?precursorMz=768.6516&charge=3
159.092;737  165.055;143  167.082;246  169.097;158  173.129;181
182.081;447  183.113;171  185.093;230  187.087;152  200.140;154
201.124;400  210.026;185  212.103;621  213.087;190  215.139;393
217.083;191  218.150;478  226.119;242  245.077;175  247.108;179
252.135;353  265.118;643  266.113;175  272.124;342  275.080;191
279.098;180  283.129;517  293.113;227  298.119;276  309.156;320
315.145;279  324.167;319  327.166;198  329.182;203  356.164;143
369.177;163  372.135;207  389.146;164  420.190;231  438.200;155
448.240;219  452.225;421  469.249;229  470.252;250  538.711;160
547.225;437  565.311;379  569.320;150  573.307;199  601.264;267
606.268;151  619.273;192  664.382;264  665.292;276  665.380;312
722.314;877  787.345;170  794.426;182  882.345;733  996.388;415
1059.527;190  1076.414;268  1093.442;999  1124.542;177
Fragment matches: y2 +AK at 218.15, y4 +TE at 448.24, y6 +GC(cam) at 665.29, y7 +G at 722.31, y8 +C(cam) at 882.35, y9 +N at 996.39, y10 +P at 1093.44, y10++ at 547.23, b2 +YE at 293.11, b6 at 619.27, y2-H2O at 200.14, y2-NH3 at 201.12, y3-H2O at 329.18, y10-NH3 at 1076.41, y10-NH3++ at 538.71, b6-H2O at 601.26, b7-H2O at 787.35, a2 at 265.12, PA internal at 169.10, DP-CO internal at 185.09, PN internal at 212.10, DP internal at 213.09, GPA internal at 226.12, NC(cam) internal at 275.08, YD internal at 279.10, WQ internal at 315.15, GPAT internal at 327.17, PNC(cam) internal at 372.14, immonium W at 159.09
Sequence: YEGPATWQYDPNC(cam)GGC(cam)TEAK
Estimated probability: 90%
PTMs: carbamidomethylation on C13 and carbamidomethylation on C16; Bond coverage: 9 of 19

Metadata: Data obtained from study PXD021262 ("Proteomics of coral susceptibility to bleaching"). Recorded for this sample: organism: Montipora capitata; material: coral tissue and skeletal matrix. Proteins were cut into peptides with trypsin. Instrument and fragmentation method: Q Exactive, HCD.